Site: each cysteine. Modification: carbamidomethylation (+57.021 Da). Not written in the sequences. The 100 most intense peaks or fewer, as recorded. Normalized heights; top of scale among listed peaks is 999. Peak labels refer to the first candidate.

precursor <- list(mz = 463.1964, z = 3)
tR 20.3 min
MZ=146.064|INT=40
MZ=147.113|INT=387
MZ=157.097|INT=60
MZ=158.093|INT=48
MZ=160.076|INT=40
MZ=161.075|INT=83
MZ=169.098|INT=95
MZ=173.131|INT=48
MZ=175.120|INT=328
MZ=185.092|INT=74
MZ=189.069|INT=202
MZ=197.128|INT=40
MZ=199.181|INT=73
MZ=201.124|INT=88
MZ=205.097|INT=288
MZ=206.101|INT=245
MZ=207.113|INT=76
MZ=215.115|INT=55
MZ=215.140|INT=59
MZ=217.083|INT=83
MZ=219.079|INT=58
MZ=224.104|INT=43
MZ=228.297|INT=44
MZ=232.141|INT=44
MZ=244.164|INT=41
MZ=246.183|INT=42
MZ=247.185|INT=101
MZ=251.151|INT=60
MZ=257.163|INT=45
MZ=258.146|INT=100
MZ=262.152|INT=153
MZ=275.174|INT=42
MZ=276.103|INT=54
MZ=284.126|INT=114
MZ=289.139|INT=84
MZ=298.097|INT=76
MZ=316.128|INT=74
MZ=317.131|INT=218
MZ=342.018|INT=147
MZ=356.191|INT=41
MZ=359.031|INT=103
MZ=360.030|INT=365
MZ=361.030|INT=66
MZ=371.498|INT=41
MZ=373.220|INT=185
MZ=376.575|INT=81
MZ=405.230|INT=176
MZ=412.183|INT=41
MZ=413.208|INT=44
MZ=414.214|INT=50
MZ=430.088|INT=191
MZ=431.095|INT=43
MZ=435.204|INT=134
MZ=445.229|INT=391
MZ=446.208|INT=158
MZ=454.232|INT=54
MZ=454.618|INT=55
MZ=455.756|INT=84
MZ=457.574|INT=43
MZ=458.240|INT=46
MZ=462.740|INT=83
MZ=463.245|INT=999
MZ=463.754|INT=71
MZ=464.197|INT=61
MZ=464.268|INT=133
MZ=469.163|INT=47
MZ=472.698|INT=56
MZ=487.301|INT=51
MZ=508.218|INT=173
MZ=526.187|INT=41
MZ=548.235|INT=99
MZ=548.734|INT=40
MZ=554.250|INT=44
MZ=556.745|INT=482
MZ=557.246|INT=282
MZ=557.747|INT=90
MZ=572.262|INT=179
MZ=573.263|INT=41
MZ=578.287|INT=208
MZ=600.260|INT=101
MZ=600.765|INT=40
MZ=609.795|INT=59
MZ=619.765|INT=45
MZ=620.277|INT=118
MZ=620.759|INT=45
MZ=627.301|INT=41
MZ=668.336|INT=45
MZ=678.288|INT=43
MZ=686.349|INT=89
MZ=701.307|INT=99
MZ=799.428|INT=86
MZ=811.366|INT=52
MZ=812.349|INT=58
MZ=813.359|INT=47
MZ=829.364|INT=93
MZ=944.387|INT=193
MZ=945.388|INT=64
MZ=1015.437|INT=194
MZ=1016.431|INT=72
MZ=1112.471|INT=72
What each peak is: y1 +K 147.113, y2 +Q 275.174, y3 +C 435.204, y4 +H 572.262, y5 +E 701.307, y6 +Q 829.364, y7 +D 944.387, y7++ 472.698, y8 +A 1015.437, y8++ 508.218, y9 +P 1112.471, y9++ 556.745, y9+++ 371.498, y10++ +S 600.260, b2 +MG 189.069, b3 +S 276.103, y2-H2O 257.163, y2-NH3 258.146, y4-H2O 554.250, y6-H2O 811.366, y6-NH3 812.349, y9-NH3++ 548.235, y11-H2O++ 619.765, a2 161.075, internal-PAD 284.126, internal-PADQ 412.183, internal-PADQEH 678.288, y9-NH3++ 13C 548.734, y9++ 13C 557.246, y9++ 13C2 557.747, y4 13C 573.263, y10++ 13C 600.765, y6-NH3 13C 813.359, y7 13C 945.388
Proposed peptides:
1. MGSPADQEHCQK - 99%
Elemental formula: C54H86N18O21S2 | Precursor error: +1.2 ppm | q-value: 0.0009 | Measured neutral mass: 1386.567 Da | Termini: one end was not made by the enzyme | Stretches of unproven order: M1-G2

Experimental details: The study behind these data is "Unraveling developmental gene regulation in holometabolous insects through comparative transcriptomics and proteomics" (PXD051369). The sample is from Bombyx mori. Sample details: material: whole animal; time: pupa, day 3 post-pupation; stage: pupa. Proteins were subjected to digestion with trypsin. Instrument: Orbitrap Exploris 480; fragmentation: HCD.